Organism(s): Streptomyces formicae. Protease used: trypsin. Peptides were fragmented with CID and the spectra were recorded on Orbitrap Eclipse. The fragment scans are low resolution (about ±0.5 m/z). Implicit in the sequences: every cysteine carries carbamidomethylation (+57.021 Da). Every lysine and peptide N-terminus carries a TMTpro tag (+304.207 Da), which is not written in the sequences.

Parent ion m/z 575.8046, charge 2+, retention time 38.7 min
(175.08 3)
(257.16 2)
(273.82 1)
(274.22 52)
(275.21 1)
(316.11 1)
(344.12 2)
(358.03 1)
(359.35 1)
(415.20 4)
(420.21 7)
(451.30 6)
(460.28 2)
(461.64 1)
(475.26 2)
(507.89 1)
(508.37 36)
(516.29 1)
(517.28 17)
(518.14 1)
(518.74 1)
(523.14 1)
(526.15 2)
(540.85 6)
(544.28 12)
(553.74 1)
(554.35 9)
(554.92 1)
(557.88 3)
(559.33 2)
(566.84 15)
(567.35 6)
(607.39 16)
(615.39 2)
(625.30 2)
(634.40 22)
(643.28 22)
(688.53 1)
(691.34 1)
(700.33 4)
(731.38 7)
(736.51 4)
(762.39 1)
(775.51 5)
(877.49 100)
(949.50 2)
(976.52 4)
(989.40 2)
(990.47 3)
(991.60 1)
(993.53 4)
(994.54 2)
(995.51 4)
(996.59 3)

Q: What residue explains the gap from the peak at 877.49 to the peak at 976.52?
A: Here the gap is 99.03, a match for valine (V) with its residue mass of 99.07.

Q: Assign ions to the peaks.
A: 175.08 y1, 257.16 y2-NH3, 274.22 y2, 420.21 b1, 517.28 y4, 518.14 y4 iso1, 566.84 precursor-H2O++, 634.40 b3, 731.38 y6, 762.39 b4, 877.49 b5, 976.52 b6

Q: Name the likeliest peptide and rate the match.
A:
- DVDQDVR [very high, 98%]